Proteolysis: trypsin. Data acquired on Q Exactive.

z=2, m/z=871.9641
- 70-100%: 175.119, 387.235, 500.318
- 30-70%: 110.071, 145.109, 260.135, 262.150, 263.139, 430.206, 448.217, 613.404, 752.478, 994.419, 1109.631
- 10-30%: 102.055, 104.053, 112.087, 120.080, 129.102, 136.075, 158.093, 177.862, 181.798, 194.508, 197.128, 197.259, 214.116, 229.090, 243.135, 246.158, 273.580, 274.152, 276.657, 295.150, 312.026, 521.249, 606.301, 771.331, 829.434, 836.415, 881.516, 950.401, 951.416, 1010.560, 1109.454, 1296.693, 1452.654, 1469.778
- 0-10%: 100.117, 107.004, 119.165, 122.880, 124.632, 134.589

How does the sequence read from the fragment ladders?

A neutral mass of 1741.914 Da follows from the precursor at m/z 871.9641 with charge 2+.

y series, read from the C-terminus, starting from water plus a proton (19.018):
y1 175.119: +156.101 = R
y(n) 752.478: +577.359 = a stretch that the mass alone does not identify
y(n) 881.516: +129.038 = E
y(n) 1010.560: +129.044 = E
y(n) 1109.631: +99.071 = V
y(n) 1469.778: +360.147 = a stretch that the mass alone does not identify
Last y -> MH+ (whole peptide): 273.14 = E with the terminal +144.10

Take a proton (1.007) as the start and read the b series from the N-terminus:
b1 274.152: +273.145 = E with the terminal +144.10
b3 448.217: +174.065 = a mass that would fit S + S

Across the two ladders, b 448.217 to the complement of y 1109.631: 186.08 = W

Putting the steps together: (+144.10)-E<gap 174.065>WVEE<gap 577.359>R. This is not a full sequence.

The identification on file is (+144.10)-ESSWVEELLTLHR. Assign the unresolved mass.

Gap 174.065 -> SS (174.064)
Gap 577.359 -> LLTLH (577.359)
Total: 1741.912 Da calculated, 1741.914 Da from the precursor.

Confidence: 99%
Peak labels: 102.055 (immonium E), 110.071 (immonium H), 112.087 (immonium R-NH3), 145.109 (whole tag), 158.093 (y1-NH3), 175.119 (y1), 246.158 (a1), 274.152 (b1), 295.150 (y2-NH3), 430.206 (b3-H2O), 448.217 (b3), 752.478 (y6), 881.516 (y7), 1010.560 (y8), 1109.631 (y9), 1469.778 (y12)